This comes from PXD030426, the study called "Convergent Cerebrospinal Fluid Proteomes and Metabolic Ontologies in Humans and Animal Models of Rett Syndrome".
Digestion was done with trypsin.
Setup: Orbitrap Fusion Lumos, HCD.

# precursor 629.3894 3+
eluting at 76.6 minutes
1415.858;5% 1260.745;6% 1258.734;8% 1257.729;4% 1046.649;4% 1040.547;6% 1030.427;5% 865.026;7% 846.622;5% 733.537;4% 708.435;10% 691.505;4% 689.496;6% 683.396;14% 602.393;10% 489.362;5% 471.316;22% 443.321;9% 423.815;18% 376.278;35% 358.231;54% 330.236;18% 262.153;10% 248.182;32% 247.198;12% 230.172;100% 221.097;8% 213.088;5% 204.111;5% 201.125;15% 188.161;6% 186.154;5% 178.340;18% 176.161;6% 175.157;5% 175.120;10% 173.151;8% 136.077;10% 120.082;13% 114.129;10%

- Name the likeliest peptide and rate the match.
  [+229.1629]-QLPDLEDLK[+229.1629]K[+229.1629] [0.99]

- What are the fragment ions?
  cleaved tag: 230.172
a1: 330.236
b1: 358.231
y1: 376.278
y3++: 423.815
a2: 443.321
b2: 471.316
y6++: 602.393
b4: 683.396
y8++: 708.435
y2: 733.537
y3: 846.622
b7: 1040.547
y8: 1415.858

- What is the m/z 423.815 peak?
  It is y3++ at m/z 423.815: the last 3 residues (LKK), charge 2+.

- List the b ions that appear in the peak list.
  b1, b2, b4 and b7.

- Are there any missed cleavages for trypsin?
  1 (after K9).